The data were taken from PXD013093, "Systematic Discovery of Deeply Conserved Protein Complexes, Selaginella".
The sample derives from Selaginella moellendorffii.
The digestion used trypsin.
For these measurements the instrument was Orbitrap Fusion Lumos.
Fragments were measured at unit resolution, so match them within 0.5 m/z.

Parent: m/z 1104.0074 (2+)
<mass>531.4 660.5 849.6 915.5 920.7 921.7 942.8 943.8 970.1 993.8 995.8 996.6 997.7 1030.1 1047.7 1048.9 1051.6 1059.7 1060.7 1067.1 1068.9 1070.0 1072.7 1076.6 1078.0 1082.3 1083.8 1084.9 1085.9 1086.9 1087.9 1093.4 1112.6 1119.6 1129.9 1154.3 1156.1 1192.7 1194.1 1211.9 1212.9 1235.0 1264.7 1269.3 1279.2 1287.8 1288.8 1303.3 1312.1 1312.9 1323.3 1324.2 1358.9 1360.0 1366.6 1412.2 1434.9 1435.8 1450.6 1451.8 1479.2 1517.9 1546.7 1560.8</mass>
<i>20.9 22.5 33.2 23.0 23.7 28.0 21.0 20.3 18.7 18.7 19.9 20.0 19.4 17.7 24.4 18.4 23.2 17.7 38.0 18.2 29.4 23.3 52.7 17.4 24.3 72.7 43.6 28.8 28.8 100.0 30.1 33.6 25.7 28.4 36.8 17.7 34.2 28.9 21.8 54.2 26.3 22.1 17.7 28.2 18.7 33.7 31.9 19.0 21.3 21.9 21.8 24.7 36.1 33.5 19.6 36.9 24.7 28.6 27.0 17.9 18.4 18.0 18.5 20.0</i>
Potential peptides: {"(pyro)-QQDAFEFFQYFLEQVER": "99%"}
Modified residues: cyclisation to pyroglutamate on the N-terminus | Monoisotopic mass: 2206.0007 Da | Precursor mass error: -0.2 ppm | Matched intensity: 25% | Backbone bonds with an ion: 7 of 16 | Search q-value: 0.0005 | Residues the ladder does not order: Q1-F7, Q14-R17
Peak annotations: [(531.4, "y4"), (660.5, "y5"), (849.6, "b7"), (920.7, "y7"), (996.6, "b8"), (1083.8, "y8"), (1084.9, "y8 iso1"), (1211.9, "y9"), (1212.9, "y9 iso1"), (1287.8, "b10"), (1288.8, "b10 iso1"), (1358.9, "y10"), (1360.0, "y10 iso1"), (1434.9, "b11")]